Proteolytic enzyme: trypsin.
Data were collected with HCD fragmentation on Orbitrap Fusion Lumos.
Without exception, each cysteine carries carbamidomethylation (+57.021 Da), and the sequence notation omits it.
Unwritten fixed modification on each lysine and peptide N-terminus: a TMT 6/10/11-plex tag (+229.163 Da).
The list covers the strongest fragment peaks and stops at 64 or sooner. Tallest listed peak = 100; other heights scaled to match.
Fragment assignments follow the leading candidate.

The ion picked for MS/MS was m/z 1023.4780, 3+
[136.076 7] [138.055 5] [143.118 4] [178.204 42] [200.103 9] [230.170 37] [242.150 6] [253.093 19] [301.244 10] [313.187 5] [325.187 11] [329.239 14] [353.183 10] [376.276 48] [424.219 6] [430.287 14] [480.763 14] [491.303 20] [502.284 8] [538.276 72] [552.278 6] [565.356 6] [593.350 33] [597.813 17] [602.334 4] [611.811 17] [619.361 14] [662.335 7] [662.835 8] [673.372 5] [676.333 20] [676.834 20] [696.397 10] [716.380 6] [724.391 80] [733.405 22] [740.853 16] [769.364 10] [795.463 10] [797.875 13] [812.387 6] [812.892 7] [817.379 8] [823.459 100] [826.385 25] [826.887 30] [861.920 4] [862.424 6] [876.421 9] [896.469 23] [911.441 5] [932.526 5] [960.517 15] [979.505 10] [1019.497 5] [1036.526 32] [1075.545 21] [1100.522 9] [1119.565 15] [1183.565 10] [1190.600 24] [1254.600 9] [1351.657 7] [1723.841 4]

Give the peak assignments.
136.08 Imm-Y, 230.17 cleaved tag, 253.09 internal HD, 301.24 a1, 329.24 b1, 376.28 y1, 430.29 b2, 480.76 b6++, 491.30 y2, 538.28 b7++, 565.36 a3, 593.35 b3, 602.33 y3-NH3, 611.81 b8++, 619.36 y3, 676.33 b9++, 676.83 b9++ isotope, 696.40 a4, 716.38 y4-NH3, 724.39 b4, 733.41 y4, 740.85 b10++, 769.36 b11++, 795.46 a5, 797.88 b12++, 817.38 b13-H2O++, 823.46 b5, 826.39 b13++, 826.89 b13++ isotope, 896.47 y5, 911.44 b15++, 932.53 a6, 960.52 b6, 979.51 y6-CH4SO, 1036.53 y7-CH4SO, 1075.55 b7, 1100.52 y7, 1183.57 y8-CH4SO, 1254.60 y9-CH4SO, 1351.66 b9

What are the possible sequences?
* VTYMVHDFEEGGGVAM[Oxidation]GM[Oxidation]YNQDK | confident, 99%

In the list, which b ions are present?
b1, b2, b3, b4, b5, b6, b7, b8, b9, b10, b11, b12, b13 and b15.

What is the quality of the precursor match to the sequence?
Expected m/z 1023.4783; deviation -0.3 ppm.